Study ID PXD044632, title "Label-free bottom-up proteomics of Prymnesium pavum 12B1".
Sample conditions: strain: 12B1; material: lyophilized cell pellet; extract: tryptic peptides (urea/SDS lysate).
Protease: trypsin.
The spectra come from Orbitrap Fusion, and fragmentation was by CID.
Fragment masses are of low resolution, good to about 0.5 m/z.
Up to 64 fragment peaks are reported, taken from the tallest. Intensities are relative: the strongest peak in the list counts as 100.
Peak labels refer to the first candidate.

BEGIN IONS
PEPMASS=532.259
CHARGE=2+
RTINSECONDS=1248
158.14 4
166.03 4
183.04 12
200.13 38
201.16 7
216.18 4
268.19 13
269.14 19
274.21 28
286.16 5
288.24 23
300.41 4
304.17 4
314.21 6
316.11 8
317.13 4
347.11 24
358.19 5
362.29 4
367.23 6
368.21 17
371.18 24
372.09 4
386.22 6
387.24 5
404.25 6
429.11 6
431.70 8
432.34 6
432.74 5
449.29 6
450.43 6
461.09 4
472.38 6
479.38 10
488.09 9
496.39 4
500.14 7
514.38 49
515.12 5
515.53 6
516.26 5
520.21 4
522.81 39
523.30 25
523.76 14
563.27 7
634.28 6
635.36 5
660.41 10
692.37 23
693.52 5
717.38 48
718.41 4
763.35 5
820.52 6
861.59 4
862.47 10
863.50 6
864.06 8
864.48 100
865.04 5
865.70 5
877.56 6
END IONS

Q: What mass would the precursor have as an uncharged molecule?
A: 1062.503 Da. Working: subtract the proton mass 1.00728 from the m/z, then multiply by 2.

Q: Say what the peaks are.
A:
- 660.41: y8
- 717.38: y9 +G
- 864.48: y10 +F
- 200.13: b2 +AQ
- 347.11: b3 +F
- 404.25: b4 +G
- 692.37: b8
- 763.35: b9 +A
- 820.52: b10 +G
- 183.04: b2-17
- 386.22: b4-18
- 522.81: p-18^2+
- 693.52: b8 isotope
- 718.41: y9 isotope

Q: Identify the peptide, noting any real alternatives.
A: AQFGGSSGAGPK, near certain, 99%

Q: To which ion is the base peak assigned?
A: It is y10 at m/z 864.48: the last 10 residues (FGGSSGAGPK), charge 1+.

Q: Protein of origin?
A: Uncharacterized protein (AB1Y20_010880, A0AB34IU21), residues 79 to 90.